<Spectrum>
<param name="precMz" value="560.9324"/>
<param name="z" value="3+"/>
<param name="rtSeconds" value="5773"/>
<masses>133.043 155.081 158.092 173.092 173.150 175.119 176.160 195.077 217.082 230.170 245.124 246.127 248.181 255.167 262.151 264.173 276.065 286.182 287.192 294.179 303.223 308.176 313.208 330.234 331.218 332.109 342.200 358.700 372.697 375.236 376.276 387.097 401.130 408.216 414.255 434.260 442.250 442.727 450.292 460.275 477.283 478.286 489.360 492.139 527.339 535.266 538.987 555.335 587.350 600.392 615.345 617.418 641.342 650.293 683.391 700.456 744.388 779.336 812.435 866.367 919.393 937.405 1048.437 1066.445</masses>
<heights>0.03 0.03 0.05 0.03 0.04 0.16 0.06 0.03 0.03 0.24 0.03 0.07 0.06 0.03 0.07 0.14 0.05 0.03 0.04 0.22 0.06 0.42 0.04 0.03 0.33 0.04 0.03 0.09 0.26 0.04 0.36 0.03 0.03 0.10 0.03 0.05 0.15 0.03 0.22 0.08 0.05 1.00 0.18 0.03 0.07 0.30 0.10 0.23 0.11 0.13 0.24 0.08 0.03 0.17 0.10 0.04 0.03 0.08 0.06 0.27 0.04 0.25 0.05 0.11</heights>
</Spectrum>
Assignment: [TMT6plex]-TFHEASEDC[Carbamidomethyl]ISR (0.99)
Modifications: a TMT 6/10/11-plex tag on the N-terminus and carbamidomethylation on C9 | Theoretical neutral mass: 1679.7776 Da | Intensity explained: 65% | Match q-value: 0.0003 | Observed mass: 1679.775 Da | Order not fixed by the main ion series: none
Fragment ions:
* 175.119 = y1
* 262.151 = y2
* 375.236 = y3
* 535.266 = y4
* 650.293 = y5
* 779.336 = y6
* 866.367 = y7
* 937.405 = y8
* 1066.445 = y9
* 331.218 = b1
* 478.286 = b2
* 615.345 = b3
* 308.176 = b3^2
* 744.388 = b4
* 372.697 = b4^2
* 408.216 = b5^2
* 158.092 = y1-NH3
* 245.124 = y2-NH3
* 919.393 = y8-H2O
* 1048.437 = y9-H2O
* 460.275 = b2-H2O
* 442.727 = b6-H2O^2
* 303.223 = a1
* 450.292 = a2
* 587.350 = a3
* 217.082 = int SE
* 276.065 = int DC[Carbamidomethyl]
* 332.109 = int SED
* 492.139 = int SEDC[Carbamidomethyl]
* 133.043 = C(cam) immonium
* 230.170 = cleaved tag

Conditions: Biological source: Homo sapiens. Experimental condition: material: lung tissue; clinical group: never-smoker lung adenocarcinoma without EGFR or ALK alteration; extract: tryptic peptides, high-pH reversed-phase fraction, global proteome; fraction: 18. Proteins were digested with trypsin. Instrument: Q Exactive (fragmentation by HCD).